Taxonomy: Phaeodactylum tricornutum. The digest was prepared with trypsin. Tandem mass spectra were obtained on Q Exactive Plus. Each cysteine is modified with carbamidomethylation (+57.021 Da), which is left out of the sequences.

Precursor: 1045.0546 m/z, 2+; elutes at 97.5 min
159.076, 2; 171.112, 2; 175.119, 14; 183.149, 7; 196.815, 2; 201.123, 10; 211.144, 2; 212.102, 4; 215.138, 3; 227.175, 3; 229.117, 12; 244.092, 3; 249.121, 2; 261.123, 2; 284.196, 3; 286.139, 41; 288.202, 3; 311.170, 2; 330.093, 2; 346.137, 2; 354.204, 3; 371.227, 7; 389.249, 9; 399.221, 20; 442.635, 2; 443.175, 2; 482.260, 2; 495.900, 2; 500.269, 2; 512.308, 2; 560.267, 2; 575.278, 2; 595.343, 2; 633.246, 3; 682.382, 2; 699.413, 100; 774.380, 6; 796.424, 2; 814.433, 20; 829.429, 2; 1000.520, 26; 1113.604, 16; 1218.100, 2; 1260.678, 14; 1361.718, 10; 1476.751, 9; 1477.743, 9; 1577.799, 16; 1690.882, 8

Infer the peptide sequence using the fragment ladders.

The neutral mass calculated from the precursor m/z 1045.0546 and charge 2+ is 2088.095 Da.

y series, read from the C-terminus, beginning at water plus a proton (19.018):
y1 175.119: +156.101 = R
y2 288.202: +113.083 = L/I
y3 389.249: +101.047 = T
y ion 699.413: +310.164 = residues left unassigned
y ion 814.433: +115.020 = D
y ion 1000.520: +186.087 = W
y ion 1113.604: +113.084 = L/I
y ion 1260.678: +147.074 = F
y ion 1361.718: +101.040 = T
y ion 1476.751: +115.033 = D
y ion 1577.799: +101.048 = T
y ion 1690.882: +113.083 = L/I
Subtract the last y ion from the whole peptide (MH+): 398.22 = residues left unassigned

Start at 1.007 (a proton) and follow the b series from the N-terminus:
b2 229.117: +228.110 = perhaps D + L/I, or E + V, or M + P (order unknown)
b3 286.139: +57.022 = G
b4 399.221: +113.082 = L/I
b5 512.308: +113.087 = L/I
b ion 829.429: +317.121 = perhaps M + W (order unknown)

What the steps support is [228.110]GLLTDTFLWD[310.164]TLR; they leave the rest open. Mass does not tell L from I, so L stands for either.

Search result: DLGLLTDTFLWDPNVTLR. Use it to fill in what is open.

228.110: DL, 228.111 by calculation
310.164: PNV, 310.164 by calculation
Total: 2088.089 Da calculated, 2088.095 Da from the precursor.

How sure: 0.99
Ion assignments:
171.112  LG internal
175.119  y1
201.123  a2
212.102  PN internal
215.138  LT internal
227.175  LL internal
229.117  b2
249.121  TF internal
284.196  LGL internal
286.139  b3
288.202  y2
311.170  PNV internal
371.227  a4
389.249  y3
399.221  b4
512.308  b5
595.343  b6-H2O
682.382  y6-NH3
699.413  y6
796.424  y7-H2O
814.433  y7
829.429  b8
1000.520  y8
1113.604  y9
1260.678  y10
1361.718  y11
1476.751  y12
1477.743  y12 isotope
1577.799  y13
1690.882  y14